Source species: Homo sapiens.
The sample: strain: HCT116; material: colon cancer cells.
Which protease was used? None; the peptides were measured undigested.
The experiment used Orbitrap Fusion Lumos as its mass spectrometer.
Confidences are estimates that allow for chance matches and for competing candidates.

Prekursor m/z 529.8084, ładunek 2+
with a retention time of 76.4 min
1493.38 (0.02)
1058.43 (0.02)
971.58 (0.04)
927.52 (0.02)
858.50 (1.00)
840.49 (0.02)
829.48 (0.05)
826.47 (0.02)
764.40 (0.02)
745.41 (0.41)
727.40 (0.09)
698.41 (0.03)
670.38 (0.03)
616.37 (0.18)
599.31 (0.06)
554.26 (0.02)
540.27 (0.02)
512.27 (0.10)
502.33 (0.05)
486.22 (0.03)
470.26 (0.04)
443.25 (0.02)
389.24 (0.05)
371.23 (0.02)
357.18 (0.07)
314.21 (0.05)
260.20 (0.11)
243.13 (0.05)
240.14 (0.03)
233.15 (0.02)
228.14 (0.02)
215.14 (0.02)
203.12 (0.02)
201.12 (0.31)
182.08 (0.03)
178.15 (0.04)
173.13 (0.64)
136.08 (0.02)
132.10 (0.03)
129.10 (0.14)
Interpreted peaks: 858.50 is y7 | 173.13 is a2 | 745.41 is y6 | 201.12 is b2 | 616.37 is y5 | 260.20 is y2 | 727.40 is y6-18 | 357.18 is internal LEN | 389.24 is y3 | 314.21 is b3 | 502.33 is y4 | 243.13 is internal LE | 971.58 is y8 | 470.26 is internal LLEN | 670.38 is b6 | 486.22 is internal ENLE | 132.10 is y1 | 840.49 is y7-18 | 215.14 is internal LE-28 | 228.14 is internal NL | 371.23 is y3-18 | 443.25 is b4 | 927.52 is b8 | 540.27 is b5-17
Plausible peptides:
* SLLENLEKI - almost certain
Modified residues: none | Molecular formula: C47H83N11O16 | Theoretical neutral mass: 1057.6019 Da | Precursor mass error: +0.3 ppm | Bond coverage: 8 of 8 | Observed mass: 1057.602 Da | Order not fixed by the main ion series: none